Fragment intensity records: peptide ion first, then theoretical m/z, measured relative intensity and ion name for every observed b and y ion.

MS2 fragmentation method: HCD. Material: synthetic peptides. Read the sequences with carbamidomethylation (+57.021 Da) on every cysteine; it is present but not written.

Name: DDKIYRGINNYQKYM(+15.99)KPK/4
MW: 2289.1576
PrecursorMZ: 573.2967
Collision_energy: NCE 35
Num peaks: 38
147.113 46 y(1)
231.061 19 b(2)
244.166 100 y(2)
341.683 9 y(5)²⁺
359.156 11 b(3)
372.261 24 y(3)
396.206 5 b(6)²⁺
405.731 11 y(6)²⁺
424.717 2 b(7)²⁺
469.760 1 y(7)²⁺
472.240 21 b(4)
481.259 8 b(8)²⁺
519.296 20 y(4)
536.943 2 b(13)³⁺
538.280 30 b(9)²⁺
551.292 6 y(8)²⁺
552.628 4 y(13)³⁺
595.302 61 b(10)²⁺
606.982 26 y(14)³⁺
608.313 5 y(9)²⁺
635.304 2 b(5)
644.677 46 y(15)³⁺
665.335 10 y(10)²⁺
676.833 10 b(11)²⁺
682.359 46 y(5)
683.007 2 b(16)³⁺
687.375 18 y(16)³⁺
725.717 4 y(17)³⁺
740.863 5 b(12)²⁺
750.387 4 y(12)²⁺
804.910 4 b(13)²⁺
810.454 21 y(6)
886.442 2 b(14)²⁺
938.513 5 y(7)
961.510 2 b(8)
966.512 2 y(15)²⁺
1075.553 4 b(9)
1189.596 4 b(10)

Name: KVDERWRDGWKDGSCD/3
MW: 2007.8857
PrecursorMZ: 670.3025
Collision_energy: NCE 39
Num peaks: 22
134.045 53 y(1)
228.171 9 b(2)
294.075 100 y(2)
314.674 3 b(5)²⁺
343.198 24 b(3)
381.107 6 y(3)
472.240 6 b(4)
485.764 12 b(7)²⁺
543.278 50 b(8)²⁺
571.789 12 b(9)²⁺
628.341 9 b(5)
664.828 41 b(10)²⁺
681.251 6 y(6)
728.876 24 b(11)²⁺
786.389 35 b(12)²⁺
814.421 6 b(6)
814.900 12 b(13)²⁺
833.855 9 y(13)²⁺
858.416 12 b(14)²⁺
891.368 6 y(14)²⁺
924.352 3 y(8)
1085.549 3 b(8)

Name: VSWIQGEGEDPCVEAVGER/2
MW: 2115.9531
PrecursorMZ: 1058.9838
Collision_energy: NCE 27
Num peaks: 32
175.119 8 y(1)
304.162 4 y(2)
361.183 49 y(3)
373.187 43 b(3)
460.251 14 y(4)
486.271 25 b(4)
508.745 2 y(9)²⁺
531.289 24 y(5)
614.330 14 b(5)
660.331 26 y(6)
671.351 5 b(6)
759.400 6 y(7)
800.394 12 b(7)
816.352 15 y(15)²⁺
857.415 3 b(8)
872.894 8 y(16)²⁺
919.430 4 y(8)
965.934 7 y(17)²⁺
986.458 6 b(9)
1016.483 100 y(9)
1101.485 11 b(10)
1131.510 30 y(10)
1260.552 11 y(11)
1317.574 49 y(12)
1446.617 12 y(13)
1457.637 2 b(13)
1503.638 67 y(14)
1586.679 2 b(14)
1631.697 26 y(15)
1657.716 1 b(15)
1744.781 4 y(16)
1756.785 3 b(16)

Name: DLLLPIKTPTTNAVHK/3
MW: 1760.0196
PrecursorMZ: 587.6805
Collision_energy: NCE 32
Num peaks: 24
147.113 5 y(1)
229.118 100 b(2)
284.172 16 y(2)
342.202 74 b(3)
383.240 3 y(3)
434.238 7 y(8)²⁺
454.277 2 y(4)
455.286 5 b(4)
484.762 3 y(9)²⁺
548.809 24 y(10)²⁺
568.320 3 y(5)
605.351 5 y(11)²⁺
653.878 99 y(12)²⁺
654.382 50 b(12)²⁺
669.368 6 y(6)
710.420 35 y(13)²⁺
766.962 13 y(14)²⁺
770.416 4 y(7)
867.468 50 y(8)
894.566 2 b(8)
968.516 26 y(9)
1096.611 13 y(10)
1209.695 3 y(11)
1306.748 2 y(12)

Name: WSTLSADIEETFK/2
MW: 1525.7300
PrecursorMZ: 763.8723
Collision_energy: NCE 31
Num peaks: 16
147.113 15 y(1)
274.119 22 b(2)
294.181 17 y(2)
375.166 12 b(3)
395.229 24 y(3)
524.271 23 y(4)
575.282 4 b(5)
646.320 2 b(6)
653.314 28 y(5)
766.398 30 y(6)
881.425 38 y(7)
952.462 37 y(8)
1039.494 100 y(9)
1152.578 25 y(10)
1253.626 31 y(11)
1340.658 22 y(12)